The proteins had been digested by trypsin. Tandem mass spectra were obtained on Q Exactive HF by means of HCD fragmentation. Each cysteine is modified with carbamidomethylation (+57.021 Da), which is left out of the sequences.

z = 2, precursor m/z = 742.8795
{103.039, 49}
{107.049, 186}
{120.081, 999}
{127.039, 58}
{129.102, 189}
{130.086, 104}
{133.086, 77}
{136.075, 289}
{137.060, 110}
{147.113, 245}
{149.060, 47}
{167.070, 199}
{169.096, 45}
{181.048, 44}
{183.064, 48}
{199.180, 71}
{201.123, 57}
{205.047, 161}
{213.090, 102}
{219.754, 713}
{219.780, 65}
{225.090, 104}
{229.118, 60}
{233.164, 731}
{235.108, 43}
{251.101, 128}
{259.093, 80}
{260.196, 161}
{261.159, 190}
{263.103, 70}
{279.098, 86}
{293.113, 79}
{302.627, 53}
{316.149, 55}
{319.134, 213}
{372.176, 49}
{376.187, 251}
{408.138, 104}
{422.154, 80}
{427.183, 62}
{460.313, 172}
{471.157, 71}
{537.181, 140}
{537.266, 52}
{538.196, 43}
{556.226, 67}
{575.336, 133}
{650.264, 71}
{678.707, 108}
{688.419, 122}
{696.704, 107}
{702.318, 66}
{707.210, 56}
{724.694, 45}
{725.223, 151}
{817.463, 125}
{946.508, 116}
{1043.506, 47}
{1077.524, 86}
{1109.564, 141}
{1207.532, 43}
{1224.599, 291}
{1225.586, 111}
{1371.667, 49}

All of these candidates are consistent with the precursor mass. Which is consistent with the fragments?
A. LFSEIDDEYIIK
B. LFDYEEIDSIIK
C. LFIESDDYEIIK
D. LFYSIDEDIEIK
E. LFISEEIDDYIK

Option: B; peptide: LFDYEEIDSIIK. Series b and y, matched ions: 6 for A, 12 for B, 6 for C, 6 for D and 6 for E.

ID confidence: 0.99
Peak annotations: 147.113 [y1+ +K], 260.196 [y2+ +I], 460.313 [y4+ +SI], 575.336 [y5+ +D], 688.419 [y6+ +I], 817.463 [y7+ +E], 946.508 [y8+ +E], 1109.564 [y9+ +Y], 1224.599 [y10+ +D], 1371.667 [y11+ +F], 261.159 [b2+ +LF], 376.187 [b3+ +D], 129.102 [y1-H2O+], 130.086 [y1-NH3+], 233.164 [a2+], 201.123 [internal-SI], 229.118 [internal-ID], 235.108 [internal-FD-CO], 251.101 [internal-DY-CO], 259.093 [internal-EE], 263.103 [internal-FD], 279.098 [internal-DY], 293.113 [internal-YE], 316.149 [internal-IDS], 372.176 [internal-EEI], 408.138 [internal-DYE], 422.154 [internal-YEE], 537.181 [internal-DYEE], 120.081 [immonium F], 136.075 [immonium Y]